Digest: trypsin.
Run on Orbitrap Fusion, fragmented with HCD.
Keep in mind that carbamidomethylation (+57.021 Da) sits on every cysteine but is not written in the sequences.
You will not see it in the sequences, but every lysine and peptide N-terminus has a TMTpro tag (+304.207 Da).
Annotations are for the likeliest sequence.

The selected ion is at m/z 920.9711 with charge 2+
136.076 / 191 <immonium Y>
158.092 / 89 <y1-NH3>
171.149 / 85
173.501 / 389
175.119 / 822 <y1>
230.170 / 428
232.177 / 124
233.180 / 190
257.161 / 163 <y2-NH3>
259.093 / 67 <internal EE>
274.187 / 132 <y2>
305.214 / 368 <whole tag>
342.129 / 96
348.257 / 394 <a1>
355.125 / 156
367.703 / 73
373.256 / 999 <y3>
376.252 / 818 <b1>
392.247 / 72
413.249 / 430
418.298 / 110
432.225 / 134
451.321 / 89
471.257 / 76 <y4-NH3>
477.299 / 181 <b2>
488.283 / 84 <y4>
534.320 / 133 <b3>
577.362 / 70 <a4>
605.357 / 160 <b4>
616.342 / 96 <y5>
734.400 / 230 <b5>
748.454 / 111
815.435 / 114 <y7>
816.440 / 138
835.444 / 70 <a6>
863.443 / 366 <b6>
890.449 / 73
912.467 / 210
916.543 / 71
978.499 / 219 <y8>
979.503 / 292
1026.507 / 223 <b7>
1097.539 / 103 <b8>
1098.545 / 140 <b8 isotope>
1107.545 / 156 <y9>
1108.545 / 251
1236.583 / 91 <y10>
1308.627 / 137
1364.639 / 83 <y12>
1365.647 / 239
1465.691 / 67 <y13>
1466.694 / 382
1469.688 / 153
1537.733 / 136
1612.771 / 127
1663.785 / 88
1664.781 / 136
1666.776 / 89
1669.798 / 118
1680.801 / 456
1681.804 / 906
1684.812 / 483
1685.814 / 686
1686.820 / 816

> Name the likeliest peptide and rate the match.
ATGAEEYAQQDVVR [confident, 99%]

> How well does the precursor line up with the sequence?
The mass error is -0.6 ppm, as the calculated m/z is 920.9716.

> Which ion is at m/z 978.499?
That peak, m/z 978.499, is y8: the last 8 residues (YAQQDVVR), charge 1+.

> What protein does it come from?
2',3'-cyclic-nucleotide 3'-phosphodiesterase (Cnp, P13233), residues 261 to 274.